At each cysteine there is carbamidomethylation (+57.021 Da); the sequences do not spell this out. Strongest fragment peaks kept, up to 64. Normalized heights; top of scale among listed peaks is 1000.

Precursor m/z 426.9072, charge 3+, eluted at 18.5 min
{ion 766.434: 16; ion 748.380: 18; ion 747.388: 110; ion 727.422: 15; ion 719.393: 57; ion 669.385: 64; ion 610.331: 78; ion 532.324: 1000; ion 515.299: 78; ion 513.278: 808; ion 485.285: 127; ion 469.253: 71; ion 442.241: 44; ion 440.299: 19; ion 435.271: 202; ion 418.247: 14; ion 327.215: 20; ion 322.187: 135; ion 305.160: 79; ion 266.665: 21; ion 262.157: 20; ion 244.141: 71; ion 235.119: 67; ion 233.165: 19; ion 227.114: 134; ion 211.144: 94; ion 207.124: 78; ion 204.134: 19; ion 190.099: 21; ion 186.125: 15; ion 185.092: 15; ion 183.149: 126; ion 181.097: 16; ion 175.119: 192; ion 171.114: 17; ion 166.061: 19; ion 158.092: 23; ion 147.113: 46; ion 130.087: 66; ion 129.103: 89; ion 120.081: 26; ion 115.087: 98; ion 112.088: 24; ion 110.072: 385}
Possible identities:
* SRPTAPHPLFR (firm, 99%)
Theoretical neutral mass: 1277.6993 Da | Precursor mass error: +0.4 ppm | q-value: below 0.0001 | Precursor neutral mass: 1277.700 Da | Stretches of unproven order: S1-R2, P3-T4
Peaks accounted for: 110.072: imm H; 112.088: imm R-NH3; 120.081: imm F; 158.092: y1-NH3; 175.119: y1; 183.149: int(PL-CO); 207.124: int(PH-CO); 211.144: int(PL); 227.114: b2-NH3; 235.119: int(PH); 244.141: b2; 266.665: y4 2+; 305.160: y2-NH3; 322.187: y2; 418.247: y3-NH3; 435.271: y3; 442.241: b4; 485.285: a5; 513.278: b5; 515.299: y4-NH3; 532.324: y4; 610.331: b6; 669.385: y5; 719.393: a7; 747.388: b7; 766.434: y6

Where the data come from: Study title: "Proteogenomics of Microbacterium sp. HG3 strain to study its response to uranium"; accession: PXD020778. The analysed material came from Microbacterium sp. Experimental condition: strain: HG3. Digested with trypsin. MS used: Q Exactive HF.